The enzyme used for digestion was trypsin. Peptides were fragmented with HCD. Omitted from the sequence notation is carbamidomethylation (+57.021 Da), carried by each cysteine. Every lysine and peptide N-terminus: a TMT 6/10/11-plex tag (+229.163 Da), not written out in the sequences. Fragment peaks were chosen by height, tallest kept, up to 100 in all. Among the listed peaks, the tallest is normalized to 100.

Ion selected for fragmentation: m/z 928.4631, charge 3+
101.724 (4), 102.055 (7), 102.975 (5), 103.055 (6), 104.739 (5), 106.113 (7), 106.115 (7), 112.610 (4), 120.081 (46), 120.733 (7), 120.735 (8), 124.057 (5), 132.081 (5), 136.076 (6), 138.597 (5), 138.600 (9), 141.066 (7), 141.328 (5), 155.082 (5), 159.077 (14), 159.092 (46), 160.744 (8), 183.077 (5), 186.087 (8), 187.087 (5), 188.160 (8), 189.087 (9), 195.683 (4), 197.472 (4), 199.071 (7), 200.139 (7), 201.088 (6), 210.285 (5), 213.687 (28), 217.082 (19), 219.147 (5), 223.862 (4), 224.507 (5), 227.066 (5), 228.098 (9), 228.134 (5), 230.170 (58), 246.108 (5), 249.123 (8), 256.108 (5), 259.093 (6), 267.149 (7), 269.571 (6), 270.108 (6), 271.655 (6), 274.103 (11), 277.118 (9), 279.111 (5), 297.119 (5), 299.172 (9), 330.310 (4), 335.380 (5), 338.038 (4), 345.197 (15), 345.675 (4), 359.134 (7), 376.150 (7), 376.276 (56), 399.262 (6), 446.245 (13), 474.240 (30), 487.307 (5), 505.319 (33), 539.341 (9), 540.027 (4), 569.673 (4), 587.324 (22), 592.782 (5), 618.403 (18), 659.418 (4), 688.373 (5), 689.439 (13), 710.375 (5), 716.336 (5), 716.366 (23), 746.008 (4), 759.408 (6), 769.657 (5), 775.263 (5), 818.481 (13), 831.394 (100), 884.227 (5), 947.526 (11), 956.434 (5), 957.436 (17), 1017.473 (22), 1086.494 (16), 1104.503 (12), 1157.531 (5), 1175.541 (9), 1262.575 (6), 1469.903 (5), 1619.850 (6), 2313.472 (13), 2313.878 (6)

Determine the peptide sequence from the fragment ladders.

The precursor's neutral mass is 2782.367 Da, given m/z 928.4631 and charge 3+.

The y series goes from the C-terminus, and its starting value is water plus a proton (19.018):
y1 376.276: +357.258 = K(+229.16)
y2 505.319: +129.043 = E
y3 618.403: +113.084 = L/I
y4 689.439: +71.036 = A
y5 818.481: +129.042 = E
y6 947.526: +129.045 = E
MH+ exceeds the last y ion by 1835.85, corresponding to a gap of unknown composition

b series, reading in from the N-terminus, initial value a proton (1.007):
b1 345.197: +344.190 = D with the terminal +229.16
b2 474.240: +129.043 = E
b3 587.324: +113.084 = L/I
b4 716.366: +129.042 = E
b5 831.394: +115.028 = D
b6 1017.473: +186.079 = W
b7 1104.503: +87.030 = S
b8 1175.541: +71.038 = A
b9 1262.575: +87.034 = S

Between the cleavages of b 1262.575 and y 947.526, by the precursor mass: 574.28 = a gap of unknown composition

The steps fix DELEDWSAS(574.28 Da)EEALEK, where a mass stands for residues that they leave open. L = Leu or Ile.

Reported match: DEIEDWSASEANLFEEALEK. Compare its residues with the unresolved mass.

The gap of 574.28 is EANLF, calculated 574.275.
Total: 2782.359 Da calculated, 2782.367 Da from the precursor.

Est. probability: 0.99
Annotated peaks: 376.276 (y1); 505.319 (y2); 618.403 (y3); 689.439 (y4); 818.481 (y5); 947.526 (y6); 345.197 (b1); 474.240 (b2); 587.324 (b3); 716.366 (b4); 831.394 (b5); 1017.473 (b6); 1104.503 (b7); 1175.541 (b8); 1262.575 (b9); 487.307 (y2-H2O); 688.373 (y10-NH3++); 1086.494 (b7-H2O); 1157.531 (b8-H2O); 446.245 (a2); 141.066 (internal-SA-H2O); 159.077 (internal-SA); 183.077 (internal-EA-H2O); 186.087 (internal-AN); 189.087 (internal-SE-CO); 199.071 (internal-SE-H2O); 200.139 (internal-NL-CO); 201.088 (internal-EA); 217.082 (internal-SE); 228.098 (internal-SAS-H2O); 228.134 (internal-NL); 246.108 (internal-SAS); 249.123 (internal-FE-CO); 259.093 (internal-EE); 277.118 (internal-FE); 299.172 (internal-ANL); 102.055 (immonium E); 120.081 (immonium F); 159.092 (immonium W); 230.170 (intact tag)